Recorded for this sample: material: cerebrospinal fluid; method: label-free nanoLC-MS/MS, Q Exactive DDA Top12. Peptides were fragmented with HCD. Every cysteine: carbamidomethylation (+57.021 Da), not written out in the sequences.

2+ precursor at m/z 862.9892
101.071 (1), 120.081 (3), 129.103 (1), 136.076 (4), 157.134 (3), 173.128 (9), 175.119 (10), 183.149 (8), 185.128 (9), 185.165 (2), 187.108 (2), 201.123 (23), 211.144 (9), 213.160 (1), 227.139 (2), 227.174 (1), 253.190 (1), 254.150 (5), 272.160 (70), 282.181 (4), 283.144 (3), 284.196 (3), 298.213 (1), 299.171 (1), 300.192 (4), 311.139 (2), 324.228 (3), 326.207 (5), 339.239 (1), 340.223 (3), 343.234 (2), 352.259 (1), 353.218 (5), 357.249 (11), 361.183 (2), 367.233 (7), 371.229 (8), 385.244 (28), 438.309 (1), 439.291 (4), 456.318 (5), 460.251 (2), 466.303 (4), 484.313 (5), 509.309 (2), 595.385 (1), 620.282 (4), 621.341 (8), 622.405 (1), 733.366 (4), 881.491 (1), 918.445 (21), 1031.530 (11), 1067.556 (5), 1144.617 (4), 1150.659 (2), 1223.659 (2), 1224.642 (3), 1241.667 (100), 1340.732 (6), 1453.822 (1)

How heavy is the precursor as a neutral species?
The calculation (m/z − 1.00728) × 2 returns 1723.964 Da.

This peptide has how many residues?
16 amino acid residues.

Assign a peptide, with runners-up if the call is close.
SLALVPLLGQLCVADR - 99%

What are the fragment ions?
1241.667 y11, 272.160 b3, 385.244 b4, 201.123 b2, 918.445 y8, 1031.530 y9, 357.249 a4, 175.119 y1, 211.144 internal-PL, 185.128 internal-LA, 173.128 a2, 621.341 y11 2+, 183.149 internal-PL-CO, 367.233 b4-H2O, 1340.732 y12, 254.150 b3-H2O, 456.318 a5, 484.313 b5, 466.303 b5-H2O, 1144.617 y10, 620.282 y5, 733.366 y6, 324.228 internal-PLL, 1224.642 y11-NH3, 157.134 internal-LA-CO, 284.196 internal-ALV, 361.183 y3, 185.165 internal-LV-CO, 460.251 y4, 1223.659 y11-H2O, 509.309 internal-PLLGQ, 299.171 internal-LGQ, 213.160 internal-LV, 101.071 imm. Q, 298.213 internal-LAL, 227.174 internal-LL, 1453.822 y13

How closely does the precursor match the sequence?
Computed m/z 862.9900, giving -0.9 ppm error.

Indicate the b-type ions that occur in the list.
b2, b3, b4 and b5.

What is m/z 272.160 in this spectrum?
Peak at m/z 272.160, assigned b3: the first 3 residues (SLA), charge 1+.